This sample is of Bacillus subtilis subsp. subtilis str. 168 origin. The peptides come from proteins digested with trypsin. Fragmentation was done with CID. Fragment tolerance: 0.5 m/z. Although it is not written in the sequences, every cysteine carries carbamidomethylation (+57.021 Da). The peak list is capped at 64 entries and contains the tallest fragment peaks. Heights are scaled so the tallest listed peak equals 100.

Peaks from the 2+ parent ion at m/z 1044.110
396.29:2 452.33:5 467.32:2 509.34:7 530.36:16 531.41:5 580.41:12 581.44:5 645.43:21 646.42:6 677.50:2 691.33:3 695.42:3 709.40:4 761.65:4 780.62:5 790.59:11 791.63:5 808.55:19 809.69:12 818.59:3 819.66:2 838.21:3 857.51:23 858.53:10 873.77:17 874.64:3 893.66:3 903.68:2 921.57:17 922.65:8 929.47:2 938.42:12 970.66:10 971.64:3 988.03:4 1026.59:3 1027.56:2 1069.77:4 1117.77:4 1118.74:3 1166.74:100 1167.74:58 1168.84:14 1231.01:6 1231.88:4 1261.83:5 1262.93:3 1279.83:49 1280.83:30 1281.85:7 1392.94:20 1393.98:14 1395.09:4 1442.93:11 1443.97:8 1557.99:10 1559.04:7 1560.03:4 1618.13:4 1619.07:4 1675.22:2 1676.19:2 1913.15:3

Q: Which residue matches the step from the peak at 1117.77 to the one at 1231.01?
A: Gap of 113.24 observed, consistent with residue mass 113.08 for leucine or isoleucine (L/I).

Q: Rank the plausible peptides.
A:
1. LVEAGPKILPVLPDDLIER (confidence 99%)

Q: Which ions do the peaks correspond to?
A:
396.29 → b4-NH3
452.33 → b5-H2O
530.36 → y4
531.41 → y4 isotope
645.43 → y5
646.42 → y5 isotope
677.50 → b7-H2O
695.42 → b7
780.62 → a8
790.59 → b8-H2O
808.55 → b8
838.21 → y15++
857.51 → y7
858.53 → y7 isotope
873.77 → y16++
893.66 → a9
903.68 → b9-H2O
921.57 → b9
922.65 → b9 isotope
938.42 → y17++
970.66 → y8
971.64 → y8 isotope
1069.77 → y9
1117.77 → b11
1118.74 → b11 isotope
1166.74 → y10
1167.74 → y10 isotope
1231.01 → b12
1231.88 → b12 isotope
1261.83 → y11-H2O
1262.93 → y11-H2O isotope
1279.83 → y11
1280.83 → y11 isotope
1392.94 → y12
1393.98 → y12 isotope
1442.93 → b14
1443.97 → b14 isotope
1557.99 → b15
1559.04 → b15 isotope
1618.13 → y14
1619.07 → y14 isotope
1913.15 → b18

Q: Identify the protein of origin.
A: NADH dehydrogenase-like protein YjlD (yjlD, P80861), residues 195 to 213.

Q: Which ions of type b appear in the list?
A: b7, b8, b9, b11, b12, b14, b15 and b18.

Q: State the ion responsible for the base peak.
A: m/z 1166.74 is labelled y10, which refers to the last 10 residues (PVLPDDLIER), charge 1+.